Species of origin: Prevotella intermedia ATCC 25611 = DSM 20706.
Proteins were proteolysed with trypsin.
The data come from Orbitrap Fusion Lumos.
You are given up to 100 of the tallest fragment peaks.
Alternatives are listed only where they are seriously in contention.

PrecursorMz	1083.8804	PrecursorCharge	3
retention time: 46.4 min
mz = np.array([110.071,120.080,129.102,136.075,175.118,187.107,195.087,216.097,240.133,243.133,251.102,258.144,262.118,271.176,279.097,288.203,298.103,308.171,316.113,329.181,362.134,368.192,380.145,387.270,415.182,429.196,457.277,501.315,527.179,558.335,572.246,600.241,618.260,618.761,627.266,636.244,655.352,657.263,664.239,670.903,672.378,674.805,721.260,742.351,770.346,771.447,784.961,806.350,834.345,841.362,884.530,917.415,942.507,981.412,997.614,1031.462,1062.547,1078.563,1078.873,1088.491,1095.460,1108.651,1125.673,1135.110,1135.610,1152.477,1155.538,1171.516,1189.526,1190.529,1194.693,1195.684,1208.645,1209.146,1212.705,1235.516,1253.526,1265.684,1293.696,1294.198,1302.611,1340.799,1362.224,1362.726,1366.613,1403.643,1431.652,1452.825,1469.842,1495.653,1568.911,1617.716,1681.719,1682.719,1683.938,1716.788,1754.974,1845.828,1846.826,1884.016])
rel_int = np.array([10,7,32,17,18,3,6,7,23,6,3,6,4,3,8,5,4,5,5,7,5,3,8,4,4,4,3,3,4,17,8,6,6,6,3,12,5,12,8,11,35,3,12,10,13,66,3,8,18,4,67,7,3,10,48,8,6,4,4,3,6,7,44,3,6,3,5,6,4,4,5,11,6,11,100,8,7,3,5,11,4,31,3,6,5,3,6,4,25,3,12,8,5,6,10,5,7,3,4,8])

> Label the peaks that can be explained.
175.118 [y1 +R], 288.203 [y2 +I], 387.270 [y3 +V], 501.315 [y4 +N], 558.335 [y5 +G], 672.378 [y6 +N], 771.447 [y7 +V], 884.530 [y8 +I], 997.614 [y9 +L], 1125.673 [y10 +Q], 1212.705 [y11 +S], 1340.799 [y12 +K], 670.903 [y12^2+], 1469.842 [y13 +E], 1568.911 [y14 +V], 784.961 [y14^2+], 1683.938 [y15 +D], 1754.974 [y16 +A], 1884.016 [y17 +E], 942.507 [y17^2+], 1135.110 [y21^2+], 1208.645 [y22^2+ +F], 1293.696 [y24^2+ +GI], 1362.224 [y25^2+ +H], 279.097 [b2 +YD], 380.145 [b3 +T], 527.179 [b4 +M[Oxidation]], 664.239 [b5 +H], 721.260 [b6 +G], 834.345 [b7 +I], 981.412 [b8 +F], 1095.460 [b9 +N], 1152.477 [b10 +G], 1253.526 [b11 +T], 627.266 [b11^2+], 1366.613 [b12 +I], 1495.653 [b13 +E], 1681.719 [b15 +AD], 841.362 [b15^2+], 271.176 [y2-17], 655.352 [y6-17], 1108.651 [y10-17], 1194.693 [y11-18], 1195.684 [y11-17], 1452.825 [y13-17], 362.134 [b3-18], 600.241 [b5-64], 657.263 [b6-64], 770.346 [b7-64], 917.415 [b8-64], 1031.462 [b9-64], 1189.526 [b11-64], 1235.516 [b11-18], 618.260 [b11-18^2+], 1302.611 [b12-64], 674.805 [b12-18^2+], 1431.652 [b13-64], 1617.716 [b15-64], 1716.788 [b16-64], 1845.828 [b17-64], 251.102 [a2], 636.244 [a5], 806.350 [a7], 1062.547 [parent-64^3+], 195.087 [int. HG], 216.097 [int. SQ], 240.133 [int. EK-18], 243.133 [int. IE], 258.144 [int. EK], 262.118 [int. FN], 298.103 [int. EAD-18], 308.171 [int. HGI], 316.113 [int. EAD], 329.181 [int. SQL], 415.182 [int. EADV], 429.196 [int. IEAD], 457.277 [int. KSQL], 110.071 [immonium H], 120.080 [immonium F], 136.075 [immonium Y], 618.761 [b11-18^2+ isotope], 1135.610 [y21^2+ isotope], 1190.529 [b11-64 isotope], 1209.146 [y22^2+ isotope], 1294.198 [y24^2+ isotope], 1362.726 [y25^2+ isotope], 1682.719 [b15 isotope], 1846.826 [b17-64 isotope]

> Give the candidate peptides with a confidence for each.
YDTM[Oxidation]HGIFNGTIEADVEKSQLIVNGNVIR
Assignment confidence: 99%

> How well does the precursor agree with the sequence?
Referenced to the computed m/z of 1083.8785, the error is +1.8 ppm.

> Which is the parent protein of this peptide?
Glyceraldehyde-3-phosphate dehydrogenase (gap, A0A0S3UIF6), residues 49 to 77 (not unique: other genes encoding it, 1).